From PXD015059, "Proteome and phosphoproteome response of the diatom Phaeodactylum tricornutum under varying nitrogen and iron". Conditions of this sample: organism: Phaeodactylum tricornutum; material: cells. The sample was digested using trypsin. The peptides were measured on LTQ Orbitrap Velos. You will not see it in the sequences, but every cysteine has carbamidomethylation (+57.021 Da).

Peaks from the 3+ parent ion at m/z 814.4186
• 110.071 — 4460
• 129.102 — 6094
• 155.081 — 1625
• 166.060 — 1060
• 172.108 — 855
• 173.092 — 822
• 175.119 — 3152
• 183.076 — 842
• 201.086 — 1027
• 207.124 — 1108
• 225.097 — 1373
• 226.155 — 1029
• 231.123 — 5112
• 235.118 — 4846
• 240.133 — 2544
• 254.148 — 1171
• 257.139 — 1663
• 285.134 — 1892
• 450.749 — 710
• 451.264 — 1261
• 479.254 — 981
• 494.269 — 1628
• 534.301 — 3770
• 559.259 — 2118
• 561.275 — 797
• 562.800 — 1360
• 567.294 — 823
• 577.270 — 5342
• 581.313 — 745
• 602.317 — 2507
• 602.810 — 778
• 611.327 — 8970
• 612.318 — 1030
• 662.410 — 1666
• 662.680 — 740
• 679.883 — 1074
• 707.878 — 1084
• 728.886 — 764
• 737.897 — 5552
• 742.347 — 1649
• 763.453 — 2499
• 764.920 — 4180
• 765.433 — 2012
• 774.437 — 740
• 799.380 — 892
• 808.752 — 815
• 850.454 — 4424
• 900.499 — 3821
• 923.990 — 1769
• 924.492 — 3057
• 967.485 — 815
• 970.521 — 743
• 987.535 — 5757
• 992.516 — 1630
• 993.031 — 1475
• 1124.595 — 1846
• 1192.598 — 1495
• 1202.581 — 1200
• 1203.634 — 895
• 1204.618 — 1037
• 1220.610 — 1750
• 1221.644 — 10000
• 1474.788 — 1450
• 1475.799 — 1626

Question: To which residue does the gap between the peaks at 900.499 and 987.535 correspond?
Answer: The residue matching the gap of 87.036 is serine (S), residue mass 87.032.

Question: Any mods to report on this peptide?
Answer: No reportable modification.

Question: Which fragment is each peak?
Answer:
  110.071 imm H
  155.081 internal GP
  173.092 a2
  175.119 y1
  183.076 b2-H2O
  201.086 b2
  207.124 internal PH-CO
  225.097 internal HS
  226.155 internal KP
  235.118 internal PH
  254.148 internal PGV
  257.139 internal HF-CO
  285.134 internal HF
  450.749 y7++
  494.269 y8++
  534.301 y4
  561.275 b11++
  562.800 y9++
  577.270 b5-H2O
  602.317 y10-H2O++
  602.810 y10-NH3++
  611.327 y10++
  728.886 y13-H2O++
  737.897 y13++
  742.347 b6
  763.453 y6
  799.380 b7
  808.752 precursor-NH3+++
  850.454 y16++
  900.499 y7
  923.990 y17++
  924.492 y17++ isotope
  970.521 y8-NH3
  987.535 y8
  992.516 y18++
  1124.595 y9
  1202.581 b12-H2O
  1203.634 y10-H2O
  1204.618 y10-NH3
  1220.610 b12
  1221.644 y10
  1474.788 y13
  1475.799 y13 isotope

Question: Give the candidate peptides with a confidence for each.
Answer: EAEKHFGPAPGVPHSHTKPYVR
Confidence: confident

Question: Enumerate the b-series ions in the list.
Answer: b2, b6, b7, b11 and b12.